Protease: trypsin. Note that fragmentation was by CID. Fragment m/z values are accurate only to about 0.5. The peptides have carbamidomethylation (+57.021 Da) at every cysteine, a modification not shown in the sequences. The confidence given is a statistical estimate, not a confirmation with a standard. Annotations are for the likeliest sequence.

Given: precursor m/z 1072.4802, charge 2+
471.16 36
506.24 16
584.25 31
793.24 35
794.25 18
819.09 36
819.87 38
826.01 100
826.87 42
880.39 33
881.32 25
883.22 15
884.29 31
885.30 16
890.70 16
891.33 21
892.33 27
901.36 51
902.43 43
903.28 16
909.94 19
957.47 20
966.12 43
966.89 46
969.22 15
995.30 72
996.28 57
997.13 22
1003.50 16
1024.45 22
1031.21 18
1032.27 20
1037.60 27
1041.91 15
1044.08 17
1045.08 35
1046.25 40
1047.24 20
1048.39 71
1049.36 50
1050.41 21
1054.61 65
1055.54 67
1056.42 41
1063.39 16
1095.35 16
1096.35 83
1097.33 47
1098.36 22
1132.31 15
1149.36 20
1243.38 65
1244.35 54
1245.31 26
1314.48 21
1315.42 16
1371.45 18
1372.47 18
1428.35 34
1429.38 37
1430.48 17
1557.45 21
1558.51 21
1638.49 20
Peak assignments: y10 = 1096.35, y9 = 995.30, b10 = 1048.39, y11 = 1243.38, y9 isotope = 996.28, y11 isotope = 1244.35, b9 = 901.36, b10 isotope = 1049.36, y10 isotope = 1097.33, y14 isotope = 1429.38, y7 = 793.24, y14 = 1428.35, y8 = 880.39, b9-17 = 884.29, y15 isotope = 1558.51, y15 = 1557.45, y12 = 1314.48, b11 = 1149.36, y18-18^2+ = 957.47, b16 = 1638.49, y13 isotope = 1372.47, y13 = 1371.45, y7 isotope = 794.25, b9-17 isotope = 885.30, precursor-18^2+ = 1063.39, y4 = 506.24, y12 isotope = 1315.42, b11-17 = 1132.31, b9-18 = 883.22
Match: VLNMEEGGAFTN(deam)SSAEDMLK
Probability: 0.85
Formula: C89H142N22O35S2
Calculated monoisotopic mass: 2142.9449 Da
Precursor mass error: +0.4 ppm
Matched intensity: 48%
Cleavages seen: 10 of 19
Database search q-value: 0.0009
Measured neutral mass: 2142.946 Da